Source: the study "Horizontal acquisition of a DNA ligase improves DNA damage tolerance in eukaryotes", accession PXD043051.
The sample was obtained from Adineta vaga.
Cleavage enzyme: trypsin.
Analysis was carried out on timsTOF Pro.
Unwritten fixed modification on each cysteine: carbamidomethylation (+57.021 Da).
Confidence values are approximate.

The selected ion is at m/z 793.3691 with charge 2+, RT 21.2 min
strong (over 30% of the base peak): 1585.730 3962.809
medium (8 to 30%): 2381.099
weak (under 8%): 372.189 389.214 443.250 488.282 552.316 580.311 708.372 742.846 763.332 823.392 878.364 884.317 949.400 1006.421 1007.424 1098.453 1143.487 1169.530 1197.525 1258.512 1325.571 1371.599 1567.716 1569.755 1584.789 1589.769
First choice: TLIDHGADCDVQNK (secure)
Elemental formula: C64H104N20O25S | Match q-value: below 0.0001 | Measured neutral mass: 1584.724 Da
Ions assigned: 389.214 y3; 488.282 y4; 763.332 y6; 878.364 y7; 949.400 y8; 1006.421 y9; 1143.487 y10; 1258.512 y11; 1371.599 y12; 742.846 y13++; 443.250 b4; 580.311 b5; 708.372 b7; 823.392 b8; 1098.453 b10; 1197.525 b11; 1325.571 b12; 372.189 y3-NH3; 552.316 a5; 1169.530 a11; 1585.730 precursor